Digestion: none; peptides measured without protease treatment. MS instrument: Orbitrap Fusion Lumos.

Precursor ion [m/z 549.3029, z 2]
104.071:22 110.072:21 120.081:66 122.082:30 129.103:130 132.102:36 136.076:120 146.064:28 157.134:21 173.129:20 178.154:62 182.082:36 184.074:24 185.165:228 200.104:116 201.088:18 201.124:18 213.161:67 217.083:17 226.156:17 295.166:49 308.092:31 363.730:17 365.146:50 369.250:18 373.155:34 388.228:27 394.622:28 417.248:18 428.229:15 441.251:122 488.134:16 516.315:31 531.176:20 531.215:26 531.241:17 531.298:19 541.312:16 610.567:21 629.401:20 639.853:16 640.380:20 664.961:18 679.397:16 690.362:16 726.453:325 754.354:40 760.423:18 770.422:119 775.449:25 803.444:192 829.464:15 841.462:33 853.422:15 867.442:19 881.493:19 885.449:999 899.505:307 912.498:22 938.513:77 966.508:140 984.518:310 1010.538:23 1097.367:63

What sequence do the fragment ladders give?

A precursor at m/z 549.3029 with charge 2+ means a neutral mass of 1096.591 Da.

For the y series, read from the C-terminus and start from water plus a proton (19.018):
y1 132.102: +113.084 = L/I
y2 295.166: +163.064 = Y
y(n) 770.422: +475.256 = a gap that this step does not resolve
y(n) 885.449: +115.027 = D
y(n) 984.518: +99.069 = V
Delta mass, final y ion to intact peptide (MH+): 113.08 = L/I

b ions read from the N-terminal end; the starting point is a proton (1.007):
b2 213.161: +212.154 = a gap that could be L/I + V
b(n) 541.312: +328.151 = a gap that this step does not resolve
b(n) 640.380: +99.068 = V
b(n) 803.444: +163.064 = Y
b(n) 966.508: +163.064 = Y
Subtracting water and the last b ion from MH+: 113.08 = L/I

Across the two ladders, b 541.312 to the complement of y 770.422: 213.13 = a gap that could be G + R, or N + V

Result: LVD[213.13]VYYL, incomplete where a mass is shown. L is written for L/I.

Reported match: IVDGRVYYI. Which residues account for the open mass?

213.13 = GR (calculated 213.123)
The whole peptide comes to 1096.592 Da, against 1096.591 measured.

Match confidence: firm
Annotated peaks: 885.449 is y7 | 984.518 is y8 | 185.165 is a2 | 803.444 is b7 | 966.508 is b8 | 136.076 is imm Y | 770.422 is y6 | 938.513 is a8 | 213.161 is b2 | 295.166 is y2 | 132.102 is y1 | 775.449 is a7 | 640.380 is b6 | 867.442 is y7-H2O | 541.312 is b5 | 428.229 is internal VDGR